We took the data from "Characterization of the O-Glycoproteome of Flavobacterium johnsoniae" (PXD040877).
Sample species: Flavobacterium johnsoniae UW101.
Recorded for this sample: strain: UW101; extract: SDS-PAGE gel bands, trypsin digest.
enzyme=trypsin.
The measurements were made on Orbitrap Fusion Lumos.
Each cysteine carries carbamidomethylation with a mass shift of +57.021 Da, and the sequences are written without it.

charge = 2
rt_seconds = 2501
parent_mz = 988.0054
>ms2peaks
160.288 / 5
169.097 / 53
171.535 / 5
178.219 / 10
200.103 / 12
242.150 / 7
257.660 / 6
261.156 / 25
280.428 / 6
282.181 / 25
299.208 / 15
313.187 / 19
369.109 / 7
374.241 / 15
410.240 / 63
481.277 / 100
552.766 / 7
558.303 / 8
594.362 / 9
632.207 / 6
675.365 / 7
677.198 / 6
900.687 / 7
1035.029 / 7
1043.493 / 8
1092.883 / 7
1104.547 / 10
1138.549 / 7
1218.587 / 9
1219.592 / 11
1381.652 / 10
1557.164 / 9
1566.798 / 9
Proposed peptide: (+26)-AALQALYNSTNGANWINK, 90%
Modified residues: an acetaldehyde adduct on the N-terminus
Calculated monoisotopic mass: 1973.9959 Da
Precursor error: +0.2 ppm
Matched intensity: 72%
Bond coverage: 9 of 17
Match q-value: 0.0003
Taxon: Flavobacterium johnsoniae
Annotated peaks: 169.097 b2; 200.103 QA internal; 242.150 LQ internal; 261.156 y2; 282.181 b3; 313.187 ALQ internal; 374.241 y3; 410.240 b4; 481.277 b5; 594.362 b6; 1104.547 y10; 1218.587 y11; 1219.592 y11 iso1; 1381.652 y12